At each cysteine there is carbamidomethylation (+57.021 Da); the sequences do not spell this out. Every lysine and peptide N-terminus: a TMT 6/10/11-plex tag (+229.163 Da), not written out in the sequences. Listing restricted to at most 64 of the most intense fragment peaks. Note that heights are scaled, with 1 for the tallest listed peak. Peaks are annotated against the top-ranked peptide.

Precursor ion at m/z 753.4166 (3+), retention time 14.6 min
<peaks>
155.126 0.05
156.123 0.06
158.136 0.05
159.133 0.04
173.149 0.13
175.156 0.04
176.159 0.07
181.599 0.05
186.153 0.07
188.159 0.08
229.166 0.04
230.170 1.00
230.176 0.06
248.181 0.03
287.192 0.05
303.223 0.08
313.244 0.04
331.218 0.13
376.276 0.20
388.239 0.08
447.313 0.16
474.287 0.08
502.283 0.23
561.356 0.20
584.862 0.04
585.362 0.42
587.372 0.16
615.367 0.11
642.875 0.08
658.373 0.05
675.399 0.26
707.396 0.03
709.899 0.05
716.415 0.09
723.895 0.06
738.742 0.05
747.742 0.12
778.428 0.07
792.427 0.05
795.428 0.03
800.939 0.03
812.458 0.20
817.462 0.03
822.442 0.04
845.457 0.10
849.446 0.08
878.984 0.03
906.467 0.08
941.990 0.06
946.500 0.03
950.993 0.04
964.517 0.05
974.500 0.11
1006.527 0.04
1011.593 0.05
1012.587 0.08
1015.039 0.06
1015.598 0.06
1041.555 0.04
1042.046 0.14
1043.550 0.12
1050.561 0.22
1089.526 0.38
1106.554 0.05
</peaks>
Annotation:
376.276	y1 +K
447.313	y2 +A
561.356	y3 +N
675.399	y4 +N
812.458	y5 +H
585.362	y6^2 +K
642.875	y7^2 +D
707.396	y8^2 +E
822.442	y10^2 +TE
878.984	y11^2 +L
964.517	y13^2 +GN
331.218	b1 +T
388.239	b2 +G
502.283	b3 +N
615.367	b4 +L
716.415	b5 +T
845.457	b6 +E
974.500	b7 +E
1089.526	b8 +D
723.895	b9^2 +K
792.427	b10^2 +H
849.446	b11^2 +N
906.467	b12^2 +N
941.990	b13^2 +A
658.373	y4-NH3
795.428	y5-NH3
303.223	a1
474.287	a3
587.372	a4
817.462	a6
946.500	a7
747.742	p-NH3^3
230.170	tag ion
Peptide matches:
1) TGNLTEEDKHNNAK (firm, 99%)
Mods: only the fixed ones
Molecular formula: C87[13C]12H163N24[15N]3O32
Mass error: +0.4 ppm
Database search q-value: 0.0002
From protein: Plastin-3 (Pls3, Q63598)
Observed mass: 2257.228 Da
Order not shown by the fragments: none

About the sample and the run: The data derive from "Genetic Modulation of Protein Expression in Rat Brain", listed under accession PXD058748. Sample source (organism): Rattus norvegicus. Experimental condition: material: whole brain. Cleaved with trypsin. Fragmentation by HCD; spectra measured on Orbitrap Fusion.